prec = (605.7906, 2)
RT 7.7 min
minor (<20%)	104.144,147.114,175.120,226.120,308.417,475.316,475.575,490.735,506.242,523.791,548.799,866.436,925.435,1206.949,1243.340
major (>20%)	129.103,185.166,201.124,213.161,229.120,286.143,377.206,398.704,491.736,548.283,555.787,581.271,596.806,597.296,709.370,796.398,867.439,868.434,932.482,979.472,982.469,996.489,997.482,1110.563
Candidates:
  DLGESKYNER, firm, 99%
PTMs: none
Intensity explained: 45%
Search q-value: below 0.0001
Taxon: Acididesulfobacillus acetoxydans
Neutral mass: 1209.567 Da
Order not shown by the fragments: Y7-E9
Peaks accounted for:
175.12 y1
201.12 a2
229.12 b2
286.14 b3
398.70 y6++
491.74 y8++
548.28 y9++
581.27 y4
709.37 y5
796.40 y6
925.44 y7
982.47 y8

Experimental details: Origin (species): Acididesulfobacillus acetoxydans. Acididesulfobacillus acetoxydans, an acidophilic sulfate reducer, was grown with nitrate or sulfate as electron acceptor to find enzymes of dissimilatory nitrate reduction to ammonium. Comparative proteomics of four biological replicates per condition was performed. Recorded for this sample: strain: DSM 29876; material: cells; medium: anoxic basal medium with glycerol and yeast extract; time: mid-exponential phase; treatment: sulfate as electron acceptor (20 mM sulfate). Proteins were subjected to digestion with trypsin. Note that the data were acquired on Orbitrap Exploris 480 with HCD fragmentation.